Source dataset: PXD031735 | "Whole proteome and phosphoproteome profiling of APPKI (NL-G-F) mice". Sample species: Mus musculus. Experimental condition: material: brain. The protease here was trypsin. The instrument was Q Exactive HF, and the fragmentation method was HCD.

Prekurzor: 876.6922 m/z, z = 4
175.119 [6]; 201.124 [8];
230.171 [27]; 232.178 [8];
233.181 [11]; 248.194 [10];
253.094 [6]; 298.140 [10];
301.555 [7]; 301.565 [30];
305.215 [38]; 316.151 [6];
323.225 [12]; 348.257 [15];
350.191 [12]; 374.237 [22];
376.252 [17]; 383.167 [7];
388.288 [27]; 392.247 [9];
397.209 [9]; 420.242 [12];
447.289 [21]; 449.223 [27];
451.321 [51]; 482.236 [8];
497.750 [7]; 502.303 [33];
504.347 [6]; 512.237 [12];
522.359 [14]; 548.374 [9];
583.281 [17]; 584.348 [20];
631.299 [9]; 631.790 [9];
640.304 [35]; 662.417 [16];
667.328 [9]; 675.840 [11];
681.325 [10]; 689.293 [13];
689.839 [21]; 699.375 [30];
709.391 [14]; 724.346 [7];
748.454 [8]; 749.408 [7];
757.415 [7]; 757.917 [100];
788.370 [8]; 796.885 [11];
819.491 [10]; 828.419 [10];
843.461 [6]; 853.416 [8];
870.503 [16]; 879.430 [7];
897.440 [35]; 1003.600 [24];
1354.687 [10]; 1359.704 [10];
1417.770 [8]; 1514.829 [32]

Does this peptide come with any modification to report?
Yes. What should be reported: a TMTpro tag on the N-terminus, phosphorylation on S6 and a TMTpro tag on K27.

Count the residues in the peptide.
Its length is 27 residues.

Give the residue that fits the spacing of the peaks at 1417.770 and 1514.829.
The match is proline (P): gap 97.059, residue mass 97.053.

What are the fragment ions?
m/z 451.321: y1 +K(tmtpro)
m/z 662.417: y3 +PN
m/z 1003.600: y6 +GQR
m/z 502.303: y6 2+
m/z 1417.770: y10
m/z 709.391: y10 2+
m/z 1514.829: y11 +P
m/z 757.917: y11 2+
m/z 376.252: b1 +(tmtpro)-A
m/z 447.289: b2 +A
m/z 584.348: b3 +H
m/z 699.375: b4 +D
m/z 350.191: b4 2+
m/z 828.419: b5 +E
m/z 689.293: b10 2+
m/z 749.408: y11-NH3 2+
m/z 897.440: b6-H3PO4
m/z 449.223: b6-H3PO4 2+
m/z 497.750: b7-H3PO4 2+
m/z 583.281: b9-H3PO4 2+
m/z 640.304: b10-H3PO4 2+
m/z 689.839: b11-H3PO4 2+
m/z 796.885: b13-H3PO4 2+
m/z 348.257: a1
m/z 201.124: internal IS
m/z 253.094: internal HD
m/z 298.140: internal DIS-H2O
m/z 316.151: internal DIS
m/z 383.167: internal PGNN
m/z 397.209: internal PPTT
m/z 482.236: internal PGNNV
m/z 512.237: internal PPTTD
m/z 305.215: intact tag

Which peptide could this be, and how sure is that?
(tmtpro)-AAHDES(ph)PGNNVVDISVPPTTDGQRPNK(tmtpro)
ID confidence: very strong

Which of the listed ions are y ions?
y1, y3, y6, y10 and y11.